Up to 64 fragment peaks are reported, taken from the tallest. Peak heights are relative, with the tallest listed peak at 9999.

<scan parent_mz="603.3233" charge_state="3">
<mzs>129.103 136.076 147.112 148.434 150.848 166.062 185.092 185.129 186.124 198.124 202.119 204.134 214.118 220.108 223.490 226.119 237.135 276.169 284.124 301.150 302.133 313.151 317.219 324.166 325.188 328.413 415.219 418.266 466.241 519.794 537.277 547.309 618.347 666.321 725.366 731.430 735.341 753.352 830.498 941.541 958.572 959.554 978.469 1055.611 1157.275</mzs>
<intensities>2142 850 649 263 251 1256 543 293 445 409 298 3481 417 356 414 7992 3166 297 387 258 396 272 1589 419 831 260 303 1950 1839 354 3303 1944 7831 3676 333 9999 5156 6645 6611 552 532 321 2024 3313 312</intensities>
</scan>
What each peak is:
129.103 → y(1)-H2O+
147.112 → y(1)+
185.092 → int SP
185.129 → int LA
186.124 → y(2)-H2O+
198.124 → int PQ-CO
204.134 → y(2)+
214.118 → int AAA
226.119 → int PQ
237.135 → b(2)+
284.124 → int AET-H2O
301.150 → int SAAA
302.133 → int AET
313.151 → int SPQ
317.219 → y(3)+
324.166 → b(3)+
325.188 → int PQV
415.219 → int LAET
418.266 → y(4)+
466.241 → b(5)+
519.794 → y(10)-NH3++
537.277 → b(6)+
547.309 → y(5)+
618.347 → y(6)+
666.321 → b(7)+
731.430 → y(7)+
735.341 → b(8)-H2O+
753.352 → b(8)+
830.498 → y(8)+
978.469 → b(10)+
1055.611 → y(10)+
Top hit: VHSAAAESPQVLAETLGK
Probability correct: 0.99
Modified residues: none; Monoisotopic mass: 1806.9476 Da; Bonds covered: 14 of 17; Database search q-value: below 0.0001; Protein: Uncharacterized protein (NVIE_012550, A0A060HIZ1); Protein's organism: Nitrososphaera viennensis; Observed mass: 1806.948 Da

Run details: The sample analysed here came from Nitrososphaera viennensis EN76. Sample conditions: strain: EN76; material: cells; treatment: copper limitation (TETA chelator); time: 13 days; extract: TRIzol protein extract. The proteins were cleaved with trypsin. The instrument in this experiment was Q Exactive Plus. Processing: isotope clusters collapsed and converted to charge 1; other peaks left as measured.